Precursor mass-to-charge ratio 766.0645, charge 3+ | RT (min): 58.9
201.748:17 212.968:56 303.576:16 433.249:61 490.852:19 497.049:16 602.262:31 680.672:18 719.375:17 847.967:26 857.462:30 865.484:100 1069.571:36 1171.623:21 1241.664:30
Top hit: AAGC(pam)DIPVASVATGFPAAQTHLK
Confidence: toss-up, 60%
Next best: none of these (toss-up, 40%)
What each peak is: 865.484: y8+ | 433.249: y8++ | 1069.571: y10+ | 602.262: b6+ | 1241.664: y12+ | 847.967: y17++

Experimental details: Sample: Bos taurus. The sample: strain: German Holstein; material: kidney cortex and medulla; medium: total mixed ration, 15% crude protein. Proteins were cut into peptides with trypsin. Tandem mass spectra were obtained on Q Exactive HF.